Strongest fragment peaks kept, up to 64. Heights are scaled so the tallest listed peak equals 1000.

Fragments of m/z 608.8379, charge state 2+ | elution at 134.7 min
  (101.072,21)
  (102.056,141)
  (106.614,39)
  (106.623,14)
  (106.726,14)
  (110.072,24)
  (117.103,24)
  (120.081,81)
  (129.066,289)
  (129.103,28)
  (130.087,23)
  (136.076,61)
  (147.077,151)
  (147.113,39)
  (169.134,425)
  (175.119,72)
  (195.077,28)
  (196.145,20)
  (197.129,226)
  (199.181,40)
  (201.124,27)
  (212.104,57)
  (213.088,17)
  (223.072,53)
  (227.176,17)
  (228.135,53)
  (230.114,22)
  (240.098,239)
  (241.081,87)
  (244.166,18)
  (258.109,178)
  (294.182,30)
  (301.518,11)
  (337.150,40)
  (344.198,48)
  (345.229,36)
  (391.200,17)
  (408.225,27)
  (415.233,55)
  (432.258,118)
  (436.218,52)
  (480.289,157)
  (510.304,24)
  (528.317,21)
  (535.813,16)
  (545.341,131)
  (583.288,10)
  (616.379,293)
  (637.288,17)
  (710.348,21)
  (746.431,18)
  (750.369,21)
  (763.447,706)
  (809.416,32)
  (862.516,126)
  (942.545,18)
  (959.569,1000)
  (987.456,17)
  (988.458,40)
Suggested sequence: EQPVFALSGLR
Estimated confidence: firm, 99%
Molecular formula: C55H89N15O16
Precursor mass error: +0.1 ppm
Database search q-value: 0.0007
Protein's organism: Gallus gallus
Precursor neutral mass: 1215.661 Da
Explained peaks: 101.07 -> immonium Q, 102.06 -> a1, 120.08 -> immonium F, 169.13 -> internal-PV-28, 175.12 -> y1, 197.13 -> internal-PV, 201.12 -> internal-LS, 230.11 -> a2, 240.10 -> b2-18, 241.08 -> b2-17, 258.11 -> b2, 337.15 -> b3-18, 344.20 -> internal-PVF, 345.23 -> y3, 415.23 -> y4-17, 432.26 -> y4, 436.22 -> b4-18, 480.29 -> y9^2+, 528.32 -> y5-17, 545.34 -> y5, 583.29 -> b5-18, 616.38 -> y6, 763.45 -> y7, 862.52 -> y8, 942.55 -> y9-17, 959.57 -> y9

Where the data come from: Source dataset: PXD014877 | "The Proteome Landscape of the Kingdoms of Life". Conditions of this sample: organism: Gallus gallus; fraction: high-pH fraction 7. The proteins had been digested by trypsin. MS/MS on Q Exactive, fragmentation by HCD.